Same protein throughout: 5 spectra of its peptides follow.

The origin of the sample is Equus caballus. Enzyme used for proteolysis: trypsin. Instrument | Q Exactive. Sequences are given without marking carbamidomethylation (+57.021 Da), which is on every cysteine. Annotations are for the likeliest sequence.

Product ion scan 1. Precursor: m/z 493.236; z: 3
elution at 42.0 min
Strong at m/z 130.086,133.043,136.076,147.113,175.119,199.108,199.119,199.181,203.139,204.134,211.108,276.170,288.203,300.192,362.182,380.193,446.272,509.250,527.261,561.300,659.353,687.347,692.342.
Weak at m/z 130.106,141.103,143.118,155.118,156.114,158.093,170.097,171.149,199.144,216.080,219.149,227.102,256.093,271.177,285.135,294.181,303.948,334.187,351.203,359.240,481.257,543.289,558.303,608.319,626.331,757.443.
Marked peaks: imm(C(cam)) (133.043); y1-NH3 (158.093); y1 (175.119); y2-NH3 (271.177); HF internal (285.135); y2 (288.203); y3 (359.240); b3-H2O (362.182); b3 (380.193); y4 (446.272); b4-H2O (509.250); b4 (527.261); y5-H2O (543.289); y5 (561.300); b5-H2O (608.319); b5 (626.331); y6 (692.342)
Candidate: ELHFVCMDSALR
ID confidence: 99%

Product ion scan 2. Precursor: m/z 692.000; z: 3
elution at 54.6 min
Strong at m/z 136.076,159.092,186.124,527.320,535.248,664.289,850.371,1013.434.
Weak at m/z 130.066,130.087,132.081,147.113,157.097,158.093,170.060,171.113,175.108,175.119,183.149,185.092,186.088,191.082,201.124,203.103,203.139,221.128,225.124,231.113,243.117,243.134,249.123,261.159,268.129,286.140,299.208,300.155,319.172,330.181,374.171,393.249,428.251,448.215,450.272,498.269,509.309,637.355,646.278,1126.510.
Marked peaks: imm(Y) (136.076); y1-NH3 (158.093); imm(W) (159.092); LG internal (171.113); a2 (175.108); y1 (175.119); b2-H2O (185.092); GQ internal (186.088); b2 (203.103); TF-CO internal (221.128); TF-H2O internal (231.113); TF internal (249.123); FL internal (261.159); y5++ (268.129); b3-H2O (286.140); y3 (319.172); y4 (448.215); y5 (535.248); y6-H2O (646.278); y6 (664.289); y7 (850.371); y8 (1013.434); y9 (1126.510)
Candidate: TTTFLGQQALYWESEGSR
ID confidence: 99%

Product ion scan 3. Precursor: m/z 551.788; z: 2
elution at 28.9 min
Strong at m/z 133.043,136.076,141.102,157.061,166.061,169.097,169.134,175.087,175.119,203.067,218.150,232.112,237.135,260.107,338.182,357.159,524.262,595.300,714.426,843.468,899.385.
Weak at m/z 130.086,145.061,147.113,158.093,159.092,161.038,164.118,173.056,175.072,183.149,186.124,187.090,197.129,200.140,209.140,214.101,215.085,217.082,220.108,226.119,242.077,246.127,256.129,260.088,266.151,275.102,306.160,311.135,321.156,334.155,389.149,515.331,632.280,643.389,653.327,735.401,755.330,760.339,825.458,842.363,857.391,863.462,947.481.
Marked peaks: a1 (133.043); y1-NH3 (158.093); y1 (175.119); a2 (232.112); b2 (260.107); b3 (389.149); y5 (515.331); y6 (643.389); y7 (714.426); y8-H2O (825.458); y8 (843.468)
Candidate: CVEAQGGLLR
ID confidence: 99%

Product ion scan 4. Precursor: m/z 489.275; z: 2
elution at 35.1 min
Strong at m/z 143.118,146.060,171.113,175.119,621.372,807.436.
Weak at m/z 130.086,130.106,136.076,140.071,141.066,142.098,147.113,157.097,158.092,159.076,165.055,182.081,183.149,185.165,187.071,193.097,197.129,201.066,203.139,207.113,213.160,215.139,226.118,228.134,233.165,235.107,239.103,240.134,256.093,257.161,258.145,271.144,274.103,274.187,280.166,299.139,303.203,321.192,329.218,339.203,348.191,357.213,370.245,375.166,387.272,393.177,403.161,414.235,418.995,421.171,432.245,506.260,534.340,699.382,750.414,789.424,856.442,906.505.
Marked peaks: a2 (143.118); VG internal (157.097); y1-NH3 (158.092); GE-CO internal (159.076); b2 (171.113); y1 (175.119); IV-CO internal (185.165); GE internal (187.071); SF-CO internal (207.113); IV internal (213.160); b3 (228.134); SF internal (235.107); GES-H2O internal (256.093); y2-NH3 (257.161); GES internal (274.103); y2 (274.187); SFI internal (348.191); y3-NH3 (370.245); y3 (387.272); GESF internal (421.171); y4 (534.340); y5 (621.372); y6 (750.414); y7-H2O (789.424); y7 (807.436); y8 (906.505)
Candidate: AVGESFIVR
ID confidence: 99%

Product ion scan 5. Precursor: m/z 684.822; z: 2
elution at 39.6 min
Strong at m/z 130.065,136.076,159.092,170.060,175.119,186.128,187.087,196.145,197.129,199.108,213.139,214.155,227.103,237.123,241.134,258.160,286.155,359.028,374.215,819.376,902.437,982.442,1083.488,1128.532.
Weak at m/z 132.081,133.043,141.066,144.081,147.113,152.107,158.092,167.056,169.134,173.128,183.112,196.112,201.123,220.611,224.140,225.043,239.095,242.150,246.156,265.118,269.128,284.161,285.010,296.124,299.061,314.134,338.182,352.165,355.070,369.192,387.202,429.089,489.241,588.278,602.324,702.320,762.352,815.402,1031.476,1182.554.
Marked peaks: imm(C(cam)) (133.043); imm(Y) (136.076); y1-NH3 (158.092); imm(W) (159.092); y1 (175.119); y2 (246.156); a2 (258.160); b2 (286.155); b3-H2O (369.192); y3 (374.215); b3 (387.202); y4 (489.241); y5 (602.324); y6 (762.352); y7 (819.376); y8 (982.442); y9 (1083.488); y10 (1182.554)
Candidate: WVTYGCLDQAR
ID confidence: 99%
Another precursor seems to contribute: QLPESLNSYYR [z=2] - b2 (242.150); y2 (338.182); y4 (588.278); y5 (702.320); y6 (815.402); y7 (902.437); y8 (1031.476); y9 (1128.532)

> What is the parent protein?
ADAM metallopeptidase with thrombospondin type 1 motif 13 (ADAMTS13, A0A9L0SAN3).